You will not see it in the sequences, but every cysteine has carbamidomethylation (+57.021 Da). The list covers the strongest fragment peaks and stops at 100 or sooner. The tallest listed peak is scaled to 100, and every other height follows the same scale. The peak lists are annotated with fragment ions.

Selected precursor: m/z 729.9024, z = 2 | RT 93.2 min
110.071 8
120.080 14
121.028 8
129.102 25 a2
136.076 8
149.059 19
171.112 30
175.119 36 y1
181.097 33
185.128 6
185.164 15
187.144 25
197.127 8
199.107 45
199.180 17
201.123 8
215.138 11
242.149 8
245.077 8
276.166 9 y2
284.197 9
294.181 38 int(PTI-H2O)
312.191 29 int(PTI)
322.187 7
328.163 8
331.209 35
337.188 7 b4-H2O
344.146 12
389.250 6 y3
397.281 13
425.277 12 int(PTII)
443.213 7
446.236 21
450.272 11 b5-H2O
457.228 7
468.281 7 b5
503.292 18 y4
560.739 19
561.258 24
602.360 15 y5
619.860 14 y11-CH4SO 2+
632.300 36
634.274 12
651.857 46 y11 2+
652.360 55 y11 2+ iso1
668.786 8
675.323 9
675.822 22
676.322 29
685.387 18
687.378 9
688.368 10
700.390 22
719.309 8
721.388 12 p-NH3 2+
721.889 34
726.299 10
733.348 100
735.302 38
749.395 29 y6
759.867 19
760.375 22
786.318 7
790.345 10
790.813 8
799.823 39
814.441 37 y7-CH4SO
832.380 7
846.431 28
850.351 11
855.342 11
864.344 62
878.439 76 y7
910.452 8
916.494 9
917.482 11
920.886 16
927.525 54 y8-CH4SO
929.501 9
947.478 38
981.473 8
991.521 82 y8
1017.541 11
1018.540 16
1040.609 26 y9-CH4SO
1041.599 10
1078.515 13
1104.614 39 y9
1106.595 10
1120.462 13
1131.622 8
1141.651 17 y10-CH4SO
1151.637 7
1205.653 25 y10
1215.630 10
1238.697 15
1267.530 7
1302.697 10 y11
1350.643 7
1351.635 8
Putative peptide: GVPTIIEM[+15.9949]VNLTR (99%)
PTMs: oxidation on M8
Precursor mass error: -0.7 ppm
Intensity explained: 37%
Taxon: Mycobacterium tuberculosis
Order not fixed by the main ion series: G1-V2

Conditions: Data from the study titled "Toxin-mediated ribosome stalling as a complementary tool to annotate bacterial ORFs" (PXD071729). This one is from Mycobacterium tuberculosis H37Rv. The digesting enzyme was trypsin. Note that the instrument was Orbitrap Eclipse.